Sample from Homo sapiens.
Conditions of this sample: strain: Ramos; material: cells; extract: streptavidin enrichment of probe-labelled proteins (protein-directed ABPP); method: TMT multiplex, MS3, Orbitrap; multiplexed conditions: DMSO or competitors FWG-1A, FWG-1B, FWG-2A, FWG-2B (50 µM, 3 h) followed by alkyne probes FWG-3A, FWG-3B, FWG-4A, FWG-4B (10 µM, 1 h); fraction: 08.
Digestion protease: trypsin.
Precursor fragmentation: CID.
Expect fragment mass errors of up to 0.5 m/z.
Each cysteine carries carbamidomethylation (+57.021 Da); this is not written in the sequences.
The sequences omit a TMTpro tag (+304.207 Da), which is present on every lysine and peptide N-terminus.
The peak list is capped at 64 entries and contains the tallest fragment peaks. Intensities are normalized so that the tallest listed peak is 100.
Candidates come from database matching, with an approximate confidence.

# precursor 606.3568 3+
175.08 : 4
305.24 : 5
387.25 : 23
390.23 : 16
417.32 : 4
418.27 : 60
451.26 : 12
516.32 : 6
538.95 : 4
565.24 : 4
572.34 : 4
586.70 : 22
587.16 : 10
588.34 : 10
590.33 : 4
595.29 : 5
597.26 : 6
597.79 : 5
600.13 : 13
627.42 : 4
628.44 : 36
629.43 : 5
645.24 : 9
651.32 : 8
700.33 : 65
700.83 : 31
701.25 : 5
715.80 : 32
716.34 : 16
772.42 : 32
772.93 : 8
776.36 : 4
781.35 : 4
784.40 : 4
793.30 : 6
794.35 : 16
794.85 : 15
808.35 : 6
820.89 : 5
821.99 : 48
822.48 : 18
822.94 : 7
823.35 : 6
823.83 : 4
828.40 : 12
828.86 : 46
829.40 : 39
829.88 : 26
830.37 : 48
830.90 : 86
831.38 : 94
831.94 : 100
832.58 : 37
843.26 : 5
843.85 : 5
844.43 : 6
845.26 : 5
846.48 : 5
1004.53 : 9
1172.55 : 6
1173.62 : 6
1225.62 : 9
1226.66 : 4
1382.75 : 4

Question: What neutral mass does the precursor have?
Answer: The m/z less the proton mass (1.00728), all multiplied by 3, is 1816.049 Da.

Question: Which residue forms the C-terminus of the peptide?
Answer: R, that is, arginine.

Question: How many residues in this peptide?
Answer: Its length is 13 residues.

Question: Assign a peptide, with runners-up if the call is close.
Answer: IPLPAGYREEIVR, 0.99

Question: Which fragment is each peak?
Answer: y1 = 175.08; y3 = 387.25; a1 = 390.23; b1 = 418.27; y4 = 516.32; b8(2+) = 587.16; y10(2+) = 595.29; y5-18 = 627.42; b3 = 628.44; b3 13C = 629.43; y5 = 645.24; b9(2+) = 651.32; y12(2+) = 700.33; b10(2+) = 715.80; b11(2+) = 772.42; y6-17 = 784.40; b12(2+) = 821.99; y8-17 = 1004.53; y12-17 = 1382.75

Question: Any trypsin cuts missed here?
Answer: Missed after R8; count 1.

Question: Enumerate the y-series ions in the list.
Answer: y1, y3, y4, y5, y10 and y12.

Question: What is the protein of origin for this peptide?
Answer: Lanosterol synthase (LSS, P48449), residues 117 to 129.

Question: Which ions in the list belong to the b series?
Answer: b1, b3, b8, b9, b10, b11 and b12.